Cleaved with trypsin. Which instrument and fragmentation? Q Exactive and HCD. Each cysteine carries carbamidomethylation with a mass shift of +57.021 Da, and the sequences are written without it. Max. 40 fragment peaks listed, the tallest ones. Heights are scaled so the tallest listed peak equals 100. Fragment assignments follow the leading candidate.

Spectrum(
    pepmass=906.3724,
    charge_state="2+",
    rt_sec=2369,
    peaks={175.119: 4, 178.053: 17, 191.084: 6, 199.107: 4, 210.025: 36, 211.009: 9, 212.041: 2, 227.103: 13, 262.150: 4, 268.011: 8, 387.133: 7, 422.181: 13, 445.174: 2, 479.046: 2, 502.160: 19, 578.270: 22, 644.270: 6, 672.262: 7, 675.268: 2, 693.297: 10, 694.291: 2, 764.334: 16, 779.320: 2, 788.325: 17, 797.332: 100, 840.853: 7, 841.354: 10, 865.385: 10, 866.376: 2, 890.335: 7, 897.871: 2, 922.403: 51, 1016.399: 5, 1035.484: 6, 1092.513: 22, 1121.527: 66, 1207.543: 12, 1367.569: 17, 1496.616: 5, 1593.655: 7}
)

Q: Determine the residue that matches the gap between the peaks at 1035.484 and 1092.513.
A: Between the peaks lies a gap of 57.029, matching glycine (G), for which the residue mass is 57.021.

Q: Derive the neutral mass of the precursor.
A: Neutral mass = 2 × (m/z − 1.00728) = 1810.730 Da.

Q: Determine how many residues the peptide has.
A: A total of 17 residues.

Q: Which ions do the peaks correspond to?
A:
175.119,y1
262.150,y2
422.181,y3
578.270,y5
693.297,y6
764.334,y7
865.385,y8
922.403,y9
1035.484,y10
1092.513,y11
1207.543,y12
1367.569,y13
1496.616,y14
1593.655,y15
797.332,y15^2+
840.853,y16^2+
445.174,b4
890.335,b8
788.325,y15-18^2+
191.084,a2
199.107,internal PE-28
227.103,internal PE
387.133,internal PEC
502.160,internal PECD
672.262,internal PECDGL
841.354,y16^2+ iso1

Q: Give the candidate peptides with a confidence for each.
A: MSPECDGLGTADGVCSR (confidence 99%)